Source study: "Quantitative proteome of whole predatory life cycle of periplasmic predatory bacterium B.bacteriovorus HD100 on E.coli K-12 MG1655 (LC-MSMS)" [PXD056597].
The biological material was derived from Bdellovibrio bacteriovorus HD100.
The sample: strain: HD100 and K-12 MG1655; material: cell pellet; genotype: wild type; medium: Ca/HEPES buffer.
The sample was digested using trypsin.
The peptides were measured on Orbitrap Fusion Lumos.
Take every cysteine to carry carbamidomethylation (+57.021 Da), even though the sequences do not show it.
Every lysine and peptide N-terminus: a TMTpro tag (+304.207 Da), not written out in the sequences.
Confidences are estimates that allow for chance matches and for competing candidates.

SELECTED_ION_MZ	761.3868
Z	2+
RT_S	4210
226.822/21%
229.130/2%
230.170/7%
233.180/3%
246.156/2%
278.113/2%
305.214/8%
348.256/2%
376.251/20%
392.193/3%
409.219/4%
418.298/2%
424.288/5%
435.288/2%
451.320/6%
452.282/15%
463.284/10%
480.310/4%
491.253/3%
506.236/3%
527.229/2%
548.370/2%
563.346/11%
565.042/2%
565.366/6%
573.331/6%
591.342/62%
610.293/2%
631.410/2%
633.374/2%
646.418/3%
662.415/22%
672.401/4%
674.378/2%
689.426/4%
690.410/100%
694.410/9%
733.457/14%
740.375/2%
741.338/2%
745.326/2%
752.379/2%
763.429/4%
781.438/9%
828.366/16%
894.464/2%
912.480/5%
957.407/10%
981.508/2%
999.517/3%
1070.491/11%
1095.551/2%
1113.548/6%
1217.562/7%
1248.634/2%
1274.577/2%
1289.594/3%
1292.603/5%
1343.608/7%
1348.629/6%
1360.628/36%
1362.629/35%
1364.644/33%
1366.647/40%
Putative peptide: FIESMSNYAR [0.99]
Chemical formula: C61[13C]7H105N15[15N]2O20S
Theoretical neutral mass: 1520.7618 Da
Precursor mass error: -1.8 ppm
Cleavages seen: 8 of 9
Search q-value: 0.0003
Protein's organism: Bdellovibrio bacteriovorus
Measured neutral mass: 1520.759 Da
Order taken from the database: A9-R10
Peak labels: 229.130 y2-NH3+, 246.156 y2+, 305.214 whole tag, 392.193 y3-NH3+, 409.219 y3+, 424.288 a1+, 452.282 b1+, 506.236 y4-NH3+, 565.366 b2+, 610.293 y5+, 694.410 b3+, 741.338 y6+, 752.379 precursor-H2O++, 763.429 b4-H2O+, 781.438 b4+, 828.366 y7+, 894.464 b5-H2O+, 912.480 b5+, 957.407 y8+, 981.508 b6-H2O+, 999.517 b6+, 1070.491 y9+, 1095.551 b7-H2O+, 1113.548 b7+